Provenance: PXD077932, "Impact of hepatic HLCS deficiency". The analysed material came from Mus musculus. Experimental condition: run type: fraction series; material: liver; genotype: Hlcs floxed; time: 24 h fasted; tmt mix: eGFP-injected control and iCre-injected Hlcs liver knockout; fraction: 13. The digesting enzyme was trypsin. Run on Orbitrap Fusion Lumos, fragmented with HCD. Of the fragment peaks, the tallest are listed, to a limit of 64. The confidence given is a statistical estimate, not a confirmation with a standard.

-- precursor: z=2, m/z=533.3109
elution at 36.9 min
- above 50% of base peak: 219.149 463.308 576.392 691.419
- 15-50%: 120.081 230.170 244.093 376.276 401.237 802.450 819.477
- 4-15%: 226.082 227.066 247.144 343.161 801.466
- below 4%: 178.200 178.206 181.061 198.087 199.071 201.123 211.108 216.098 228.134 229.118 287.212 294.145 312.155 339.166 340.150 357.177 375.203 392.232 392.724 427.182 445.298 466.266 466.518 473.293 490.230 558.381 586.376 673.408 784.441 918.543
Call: FVQDLSK(tmt), probability 99%
Modified residues: a TMT 6/10/11-plex tag on K7
Formula: C46[13C]4H81N10[15N]O14
Calculated mass: 1064.6069 Da
Error: +0.3 ppm
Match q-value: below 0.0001
Protein match: UTP--glucose-1-phosphate uridylyltransferase (Ugp2, Q91ZJ5)
Position in protein: 4-10
Residues the ladder does not order: none
Labelled peaks:
376.276: y1
463.308: y2
576.392: y3
691.419: y4
819.477: y5
918.543: y6
247.144: b2
375.203: b3
490.230: b4
445.298: y2-H2O
558.381: y3-H2O
673.408: y4-H2O
801.466: y5-H2O
802.450: y5-NH3
401.237: y5-H2O++
219.149: a2
201.123: internal-LS
216.098: internal-QD-CO
228.134: internal-VQ
229.118: internal-DL
244.093: internal-QD
343.161: internal-VQD
357.177: internal-QDL
120.081: Imm-F
230.170: whole tag